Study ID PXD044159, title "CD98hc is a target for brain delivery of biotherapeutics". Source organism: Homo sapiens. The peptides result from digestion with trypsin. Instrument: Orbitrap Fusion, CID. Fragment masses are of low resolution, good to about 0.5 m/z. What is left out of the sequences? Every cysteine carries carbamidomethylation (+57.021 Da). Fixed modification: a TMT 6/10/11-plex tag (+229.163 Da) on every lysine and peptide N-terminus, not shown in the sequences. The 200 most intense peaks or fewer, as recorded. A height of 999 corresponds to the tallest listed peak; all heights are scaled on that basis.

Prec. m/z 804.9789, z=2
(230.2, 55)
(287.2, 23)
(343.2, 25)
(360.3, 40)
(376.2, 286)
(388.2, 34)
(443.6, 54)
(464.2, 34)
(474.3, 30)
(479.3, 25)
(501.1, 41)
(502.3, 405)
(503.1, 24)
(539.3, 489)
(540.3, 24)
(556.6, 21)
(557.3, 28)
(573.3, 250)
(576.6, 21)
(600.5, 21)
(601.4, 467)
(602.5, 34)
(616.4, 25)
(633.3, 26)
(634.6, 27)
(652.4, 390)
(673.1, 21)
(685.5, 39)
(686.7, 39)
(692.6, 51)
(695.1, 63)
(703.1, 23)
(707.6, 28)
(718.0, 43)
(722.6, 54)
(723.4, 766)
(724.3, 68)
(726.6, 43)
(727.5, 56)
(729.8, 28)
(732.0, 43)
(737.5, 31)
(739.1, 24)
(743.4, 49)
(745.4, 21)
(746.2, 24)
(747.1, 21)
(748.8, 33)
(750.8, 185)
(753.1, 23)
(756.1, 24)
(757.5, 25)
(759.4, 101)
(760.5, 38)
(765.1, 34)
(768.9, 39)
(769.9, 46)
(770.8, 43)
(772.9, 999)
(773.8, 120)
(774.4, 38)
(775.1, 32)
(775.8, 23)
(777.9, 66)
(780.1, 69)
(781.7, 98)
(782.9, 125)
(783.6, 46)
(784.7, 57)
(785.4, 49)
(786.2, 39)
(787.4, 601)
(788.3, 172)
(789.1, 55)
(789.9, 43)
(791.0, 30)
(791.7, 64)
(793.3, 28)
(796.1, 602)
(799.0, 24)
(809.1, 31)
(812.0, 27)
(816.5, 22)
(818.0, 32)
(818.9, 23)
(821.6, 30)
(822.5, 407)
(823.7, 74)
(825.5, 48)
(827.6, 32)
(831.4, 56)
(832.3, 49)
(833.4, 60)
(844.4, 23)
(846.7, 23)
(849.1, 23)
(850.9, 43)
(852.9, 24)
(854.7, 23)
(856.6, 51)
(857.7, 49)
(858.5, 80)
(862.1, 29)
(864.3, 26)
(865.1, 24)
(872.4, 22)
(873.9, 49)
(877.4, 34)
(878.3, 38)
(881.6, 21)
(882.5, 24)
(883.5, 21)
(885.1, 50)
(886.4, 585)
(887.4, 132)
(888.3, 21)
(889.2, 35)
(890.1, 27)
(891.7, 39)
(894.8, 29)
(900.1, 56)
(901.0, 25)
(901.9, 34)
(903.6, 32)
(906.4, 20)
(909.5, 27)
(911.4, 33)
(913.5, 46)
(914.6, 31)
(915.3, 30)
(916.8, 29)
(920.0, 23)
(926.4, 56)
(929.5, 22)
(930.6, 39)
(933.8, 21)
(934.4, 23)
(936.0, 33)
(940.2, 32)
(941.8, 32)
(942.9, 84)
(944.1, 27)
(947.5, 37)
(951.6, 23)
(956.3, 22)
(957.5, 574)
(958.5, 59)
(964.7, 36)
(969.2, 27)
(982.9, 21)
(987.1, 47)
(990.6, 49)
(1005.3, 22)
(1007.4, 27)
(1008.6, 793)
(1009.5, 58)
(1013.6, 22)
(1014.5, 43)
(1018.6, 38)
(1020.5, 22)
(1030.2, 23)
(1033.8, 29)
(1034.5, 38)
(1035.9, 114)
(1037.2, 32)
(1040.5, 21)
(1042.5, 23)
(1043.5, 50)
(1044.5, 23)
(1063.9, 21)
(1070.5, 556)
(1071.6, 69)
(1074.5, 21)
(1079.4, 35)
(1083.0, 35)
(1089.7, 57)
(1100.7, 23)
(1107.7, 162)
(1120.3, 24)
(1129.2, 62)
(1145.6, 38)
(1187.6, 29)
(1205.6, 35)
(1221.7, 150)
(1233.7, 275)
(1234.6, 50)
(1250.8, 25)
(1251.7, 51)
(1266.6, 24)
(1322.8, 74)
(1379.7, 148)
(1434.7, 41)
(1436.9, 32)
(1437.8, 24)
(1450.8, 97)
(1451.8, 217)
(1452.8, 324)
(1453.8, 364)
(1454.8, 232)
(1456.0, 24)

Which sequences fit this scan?
GTNVWVALYK
Estimated confidence: very high, 99%
Other possibilities: nothing close

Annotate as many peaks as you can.
b1 (287.2), y1 (376.2), b2 (388.2), a3 (474.3), b3 (502.3), b3 13C (503.1), y2 (539.3), y2 13C (540.3), a4 (573.3), b4 (601.4), b4 13C (602.5), y3 (652.4), y4 (723.4), y4 13C (724.3), a5 (759.4), b5 (787.4), b5 13C (788.3), precursor-H2O++ (796.1), y5 (822.5), a6 (858.5), b6 (886.4), b6 13C (887.4), b7 (957.5), b7 13C (958.5), y6 (1008.6), y6 13C (1009.5), b8 (1070.5), b8 13C (1071.6), y7 (1107.7), y8 (1221.7), b9 (1233.7), b9 13C (1234.6), y9 (1322.8)

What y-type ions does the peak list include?
y1, y2, y3, y4, y5, y6, y7, y8 and y9.

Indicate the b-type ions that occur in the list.
b1, b2, b3, b4, b5, b6, b7, b8 and b9.